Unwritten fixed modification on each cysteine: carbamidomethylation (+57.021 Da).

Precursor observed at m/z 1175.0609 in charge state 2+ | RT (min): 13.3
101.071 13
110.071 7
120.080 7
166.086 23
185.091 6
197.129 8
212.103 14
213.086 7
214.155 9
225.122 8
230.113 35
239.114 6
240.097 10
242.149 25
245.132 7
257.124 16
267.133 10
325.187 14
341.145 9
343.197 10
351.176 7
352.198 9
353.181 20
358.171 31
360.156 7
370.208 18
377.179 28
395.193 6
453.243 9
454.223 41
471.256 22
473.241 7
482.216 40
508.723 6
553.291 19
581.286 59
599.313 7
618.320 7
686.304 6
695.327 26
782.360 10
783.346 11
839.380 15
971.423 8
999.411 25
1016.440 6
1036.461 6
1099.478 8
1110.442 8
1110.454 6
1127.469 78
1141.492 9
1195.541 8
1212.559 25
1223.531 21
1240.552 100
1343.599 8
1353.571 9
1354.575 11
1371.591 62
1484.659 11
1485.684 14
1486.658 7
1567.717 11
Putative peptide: VMNHVNSGCQLMLTQQLQTF (confident)
Theoretical neutral mass: 2348.1075 Da; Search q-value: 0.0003
Interpreted peaks:
101.071 13 imm Q
110.071 7 imm H
120.080 7 imm F
166.086 23 y1
185.091 6 n/a
197.129 8 n/a
212.103 14 internal TQ-H2O
213.086 7 n/a
214.155 9 internal QL-CO
225.122 8 n/a
230.113 35 internal TQ
239.114 6 n/a
240.097 10 n/a
242.149 25 internal QL
245.132 7 internal LM
257.124 16 internal QQ
267.133 10 y2
325.187 14 internal LTQ-H2O
341.145 9 n/a
343.197 10 internal LTQ
351.176 7 internal NHV
352.198 9 n/a
353.181 20 n/a
358.171 31 internal TQQ
360.156 7 n/a
370.208 18 internal QQL
377.179 28 y3-H2O
395.193 6 y3
453.243 9 n/a
454.223 41 a4
471.256 22 internal LTQQ
473.241 7 n/a
482.216 40 b4
508.723 6 n/a
553.291 19 a5
581.286 59 b5
599.313 7 n/a
618.320 7 y5-H2O
686.304 6 b12++
695.327 26 b6
782.360 10 b7
783.346 11 n/a
839.380 15 b8
971.423 8 n/a
999.411 25 b9
1016.440 6 n/a
1036.461 6 n/a
1099.478 8 a10
1110.442 8 b10-NH3
1110.454 6 n/a
1127.469 78 b10
1141.492 9 n/a
1195.541 8 n/a
1212.559 25 a11
1223.531 21 b11-NH3
1240.552 100 b11
1343.599 8 a12
1353.571 9 b12-H2O
1354.575 11 b12-NH3
1371.591 62 b12
1484.659 11 n/a
1485.684 14 n/a
1486.658 7 n/a
1567.717 11 b14-H2O

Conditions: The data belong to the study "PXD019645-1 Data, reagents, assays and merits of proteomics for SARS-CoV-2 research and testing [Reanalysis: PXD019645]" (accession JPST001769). Digestion was done with trypsin. Acquisition was done on Orbitrap Fusion Lumos.